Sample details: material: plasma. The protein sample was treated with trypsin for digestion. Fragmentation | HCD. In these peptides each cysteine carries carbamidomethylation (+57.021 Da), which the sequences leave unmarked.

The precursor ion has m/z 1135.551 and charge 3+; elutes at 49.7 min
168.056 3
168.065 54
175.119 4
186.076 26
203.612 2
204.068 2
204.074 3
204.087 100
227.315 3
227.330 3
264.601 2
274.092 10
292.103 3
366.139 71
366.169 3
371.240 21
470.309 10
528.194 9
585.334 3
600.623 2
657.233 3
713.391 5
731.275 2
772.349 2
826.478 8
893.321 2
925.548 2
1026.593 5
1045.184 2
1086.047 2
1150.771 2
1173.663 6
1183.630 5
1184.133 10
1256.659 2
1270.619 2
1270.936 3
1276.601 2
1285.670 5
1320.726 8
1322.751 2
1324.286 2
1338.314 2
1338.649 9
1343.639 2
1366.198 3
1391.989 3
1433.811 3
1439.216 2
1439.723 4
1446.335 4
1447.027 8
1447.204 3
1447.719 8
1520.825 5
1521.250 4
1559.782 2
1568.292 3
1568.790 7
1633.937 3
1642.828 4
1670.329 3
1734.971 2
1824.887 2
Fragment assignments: {"y1": 175.119, "y3": 371.240, "y4": 470.309, "y5": 585.334, "y6": 713.391, "y7": 826.478, "y8": 925.548, "y9": 1026.593, "y10": 1173.663, "y11": 1320.726, "y12": 1433.811, "y14": 1633.937, "y15": 1734.971, "HexNAc-2H2O": 168.065, "HexNAc-H2O": 186.076, "HexNAc": 204.087, "HexHexNAc": 366.139, "Hex2HexNAc": 528.194, "Y1++": 1183.630, "Y1+Fuc++": 1256.659, "Y3++": 1366.198, "Y1++ isotope": 1184.133}
Best hit: VSNQTLSLFFTVLQDVPVR plus an N-glycan near 1241 Da; its composition is open (high, 90%)
Measured neutral mass: 3403.631 Da